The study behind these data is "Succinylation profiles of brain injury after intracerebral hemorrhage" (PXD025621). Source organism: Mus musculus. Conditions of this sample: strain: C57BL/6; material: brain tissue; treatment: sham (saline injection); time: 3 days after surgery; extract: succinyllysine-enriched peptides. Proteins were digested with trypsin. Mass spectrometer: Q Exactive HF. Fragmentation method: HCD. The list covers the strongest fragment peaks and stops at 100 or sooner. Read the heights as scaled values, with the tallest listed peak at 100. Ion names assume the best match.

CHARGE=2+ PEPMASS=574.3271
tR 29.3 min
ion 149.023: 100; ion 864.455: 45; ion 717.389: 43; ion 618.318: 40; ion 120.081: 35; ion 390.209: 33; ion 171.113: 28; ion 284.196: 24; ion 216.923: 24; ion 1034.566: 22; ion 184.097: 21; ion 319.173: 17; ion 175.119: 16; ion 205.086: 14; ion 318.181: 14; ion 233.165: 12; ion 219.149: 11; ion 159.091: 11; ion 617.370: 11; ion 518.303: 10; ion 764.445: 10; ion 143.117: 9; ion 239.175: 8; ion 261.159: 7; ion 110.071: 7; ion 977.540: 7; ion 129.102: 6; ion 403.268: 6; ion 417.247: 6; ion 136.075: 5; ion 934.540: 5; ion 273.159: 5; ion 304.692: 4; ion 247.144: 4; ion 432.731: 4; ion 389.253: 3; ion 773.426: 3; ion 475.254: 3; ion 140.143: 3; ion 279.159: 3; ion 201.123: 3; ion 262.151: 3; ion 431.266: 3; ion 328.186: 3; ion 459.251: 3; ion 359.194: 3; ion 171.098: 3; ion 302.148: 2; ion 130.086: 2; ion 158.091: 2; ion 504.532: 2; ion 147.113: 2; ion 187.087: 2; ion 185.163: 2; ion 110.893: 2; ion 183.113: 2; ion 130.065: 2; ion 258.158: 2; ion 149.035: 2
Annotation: y7 864.46; y6 717.39; y5 618.32; F immonium 120.08; y4 390.21; b2 171.11; b3 284.20; y9 1034.57; y3 319.17; y1 175.12; internal GLF 318.18; internal LF-CO 233.17; internal FV-CO 219.15; a2 143.12; internal LF 261.16; y8 977.54; a4 403.27; internal GLFV 417.25; internal FV 247.14; y7++ 432.73; internal FVK[+100.0160] 475.25; y2 262.15; b4 431.27; internal VK[+100.0160] 328.19; y6++ 359.19; y3-NH3 302.15; y1-NH3 158.09
Best match: IGLFVK[+100.0160]AGSR
Estimated confidence: high
PTMs: succinylation on K6; Chemical formula: C52H86N14O15; Calculated mass: 1146.6397 Da; Mass error: -0.1 ppm; Explained intensity: 59%; Backbone bonds with an ion: 9 of 9; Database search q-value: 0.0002; Protein match: Cytochrome b-c1 complex subunit 2, mitochondrial (Uqcrc2, Q9DB77); Protein's organism: Mus musculus; Order taken from the database: none